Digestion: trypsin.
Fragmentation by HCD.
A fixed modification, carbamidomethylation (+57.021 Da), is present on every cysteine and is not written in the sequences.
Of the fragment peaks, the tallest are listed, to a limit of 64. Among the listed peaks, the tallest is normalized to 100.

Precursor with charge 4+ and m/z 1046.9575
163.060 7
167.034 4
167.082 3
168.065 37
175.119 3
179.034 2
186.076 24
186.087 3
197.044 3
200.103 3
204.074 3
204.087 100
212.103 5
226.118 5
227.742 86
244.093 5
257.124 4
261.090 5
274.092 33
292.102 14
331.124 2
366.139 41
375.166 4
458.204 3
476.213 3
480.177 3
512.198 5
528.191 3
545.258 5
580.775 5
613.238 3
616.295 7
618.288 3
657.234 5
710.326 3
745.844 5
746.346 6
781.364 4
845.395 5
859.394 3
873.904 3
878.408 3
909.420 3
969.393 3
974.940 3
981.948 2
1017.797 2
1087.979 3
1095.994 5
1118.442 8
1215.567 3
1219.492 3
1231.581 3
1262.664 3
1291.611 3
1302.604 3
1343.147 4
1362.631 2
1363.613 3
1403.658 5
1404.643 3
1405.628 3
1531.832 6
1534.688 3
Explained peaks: 480.177 [y4], 1118.442 [y9], 1219.492 [y10 +T], 212.103 [b2 +NP], 545.258 [b10^2], 580.775 [b11^2 +A], 1231.581 [b12 +A], 616.295 [b12^2], 1362.631 [b13 +M], 710.326 [b14^2 +G], 745.844 [b15^2 +A], 781.364 [b16^2 +A], 845.395 [b17^2 +Q], 873.904 [b18^2 +G], 909.420 [b19^2 +A], 974.940 [b20^2 +M], 1095.994 [b22^2 +NQ], 1404.643 [b27^2], 261.090 [y2-H2O], 746.346 [b15^2+i]
Peptide: NPHVQQAAQN[Deamidated]AAMGAAQGAMNQPQTQYSATPNYTYSNEM (confidence 55%) or N[Deamidated]PHVQQAAQNAAMGAAQGAMNQPQTQYSATPNYTYSNEM (confidence 10%) or NPHVQ[Deamidated]QAAQNAAMGAAQGAMNQPQTQYSATPNYTYSNEM (confidence 10%) or NPHVQQ[Deamidated]AAQNAAMGAAQGAMNQPQTQYSATPNYTYSNEM (confidence 10%)
Precursor neutral mass: 4183.801 Da